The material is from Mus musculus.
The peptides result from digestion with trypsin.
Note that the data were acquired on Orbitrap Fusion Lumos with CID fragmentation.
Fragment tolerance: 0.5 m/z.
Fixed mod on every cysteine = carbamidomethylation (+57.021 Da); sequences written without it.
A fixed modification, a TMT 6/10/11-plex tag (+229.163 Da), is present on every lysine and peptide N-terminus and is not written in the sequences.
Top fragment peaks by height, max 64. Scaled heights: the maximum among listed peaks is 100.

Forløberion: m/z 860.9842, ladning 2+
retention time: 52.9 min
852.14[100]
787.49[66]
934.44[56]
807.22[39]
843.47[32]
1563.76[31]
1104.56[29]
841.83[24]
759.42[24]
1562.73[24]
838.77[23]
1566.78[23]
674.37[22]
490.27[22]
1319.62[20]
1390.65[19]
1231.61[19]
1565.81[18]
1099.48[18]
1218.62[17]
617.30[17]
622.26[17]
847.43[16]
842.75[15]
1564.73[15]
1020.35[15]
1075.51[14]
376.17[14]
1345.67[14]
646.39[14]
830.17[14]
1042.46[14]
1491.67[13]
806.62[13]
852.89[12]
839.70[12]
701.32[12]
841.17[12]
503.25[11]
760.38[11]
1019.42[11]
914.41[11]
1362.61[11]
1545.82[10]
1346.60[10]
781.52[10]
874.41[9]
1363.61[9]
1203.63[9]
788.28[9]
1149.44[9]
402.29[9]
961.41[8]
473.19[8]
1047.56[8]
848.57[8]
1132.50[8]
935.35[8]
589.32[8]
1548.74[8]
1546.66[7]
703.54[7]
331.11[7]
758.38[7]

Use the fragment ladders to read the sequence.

The precursor ion (m/z 860.9842, charge 2+) has a neutral mass of 1719.954 Da.

The y series goes from the C-terminus, and its starting value is water plus a proton (19.018):
y1 376.17: +357.15 = K(+229.16)
y2 490.27: +114.10 = N
y? 646.39: +156.12 = tentatively R, or G + V, order unknown
y? 760.38: +113.99 = N
y? 847.43: +87.05 = S
y? 934.44: +87.01 = S
y? 1047.56: +113.12 = L/I
y? 1104.56: +57.00 = G
y? 1218.62: +114.06 = N
y? 1319.62: +101.00 = T
y? 1390.65: +71.03 = A
The gap from the last y ion to the whole peptide (MH+) is 330.31, which corresponds to T with the terminal +229.16

Stepping through the b ions from the N-terminus, beginning from a proton (1.007):
b1 331.11: +330.10 = T with the terminal +229.16
b2 402.29: +71.18 = A
b3 503.25: +100.96 = T
b4 617.30: +114.05 = N
b5 674.37: +57.07 = G
b6 787.49: +113.12 = L/I
b7 874.41: +86.92 = S
b8 961.41: +87.00 = S
b9 1075.51: +114.10 = N
b10 1132.50: +56.99 = G
b11 1231.61: +99.11 = V
b12 1345.67: +114.06 = N
From the final b ion to the full peptide (MH+, water subtracted): 357.28 = K(+229.16)

Peptide matched to the spectrum: TATNGISSNGVNK, computed mass 1719.952 Da. The mass differences alone cannot distinguish L from I.

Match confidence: 0.99
Fragment ions: 331.11 b1, 376.17 y1, 402.29 b2, 490.27 y2, 503.25 b3, 617.30 b4, 646.39 y4, 674.37 b5, 759.42 a6, 760.38 y5, 787.49 b6, 847.43 y6, 848.57 y6 isotope, 852.14 p-H2O++, 874.41 b7, 934.44 y7, 935.35 y7 isotope, 961.41 b8, 1047.56 y8, 1075.51 b9, 1104.56 y9, 1132.50 b10, 1203.63 a11, 1218.62 y10, 1231.61 b11, 1319.62 y11, 1345.67 b12, 1346.60 b12 isotope, 1390.65 y12